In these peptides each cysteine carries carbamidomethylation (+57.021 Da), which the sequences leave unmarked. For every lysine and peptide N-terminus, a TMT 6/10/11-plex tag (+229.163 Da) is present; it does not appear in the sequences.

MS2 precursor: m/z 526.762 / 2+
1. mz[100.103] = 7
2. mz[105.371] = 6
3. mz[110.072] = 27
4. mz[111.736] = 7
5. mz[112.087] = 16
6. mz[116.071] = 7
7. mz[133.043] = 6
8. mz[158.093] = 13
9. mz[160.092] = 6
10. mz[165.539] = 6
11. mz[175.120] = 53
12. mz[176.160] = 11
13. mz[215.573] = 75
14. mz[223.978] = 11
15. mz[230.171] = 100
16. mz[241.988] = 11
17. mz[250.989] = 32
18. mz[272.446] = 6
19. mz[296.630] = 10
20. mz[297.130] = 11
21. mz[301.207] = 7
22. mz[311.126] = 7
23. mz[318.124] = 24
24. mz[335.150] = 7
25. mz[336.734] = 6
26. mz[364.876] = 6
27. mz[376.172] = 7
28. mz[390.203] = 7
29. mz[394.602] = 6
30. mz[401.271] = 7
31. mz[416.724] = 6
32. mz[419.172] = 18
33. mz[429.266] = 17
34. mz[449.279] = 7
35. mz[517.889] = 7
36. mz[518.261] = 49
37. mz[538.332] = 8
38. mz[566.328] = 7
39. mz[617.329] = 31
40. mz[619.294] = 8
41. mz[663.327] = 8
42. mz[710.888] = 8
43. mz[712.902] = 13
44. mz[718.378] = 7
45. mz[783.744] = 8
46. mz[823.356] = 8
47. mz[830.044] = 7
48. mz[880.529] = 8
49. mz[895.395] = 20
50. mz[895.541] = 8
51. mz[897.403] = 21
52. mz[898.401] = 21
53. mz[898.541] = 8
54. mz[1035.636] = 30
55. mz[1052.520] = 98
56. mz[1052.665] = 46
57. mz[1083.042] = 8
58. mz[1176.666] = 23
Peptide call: CGAVTCR [0.95]
Calculated monoisotopic mass: 1051.5106 Da; Intensity explained: 43%; Bonds covered: 5 of 6; From protein: Histone-lysine N-methyltransferase SUV39H2 (SUV39H2, Q9H5I1); Location: 400-406; Species: Homo sapiens; Measured neutral mass: 1051.509 Da
Annotation: 112.087: Imm-R-NH3; 133.043: Imm-C(cam); 158.093: y1-NH3; 175.120: y1; 230.171: cleaved tag; 318.124: y2-NH3; 335.150: y2; 390.203: b1; 419.172: y3-NH3; 518.261: b3; 617.329: b4; 663.327: y6; 718.378: b5; 1052.520: precursor

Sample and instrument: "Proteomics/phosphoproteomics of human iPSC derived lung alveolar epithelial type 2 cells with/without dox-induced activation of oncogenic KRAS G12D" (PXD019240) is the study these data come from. Organism: Homo sapiens. Protein digestion was performed with trypsin. Instrument | Q Exactive HF-X. Peaks come from MaxQuant's processed lists, in which most multiply charged fragments are given as 1+.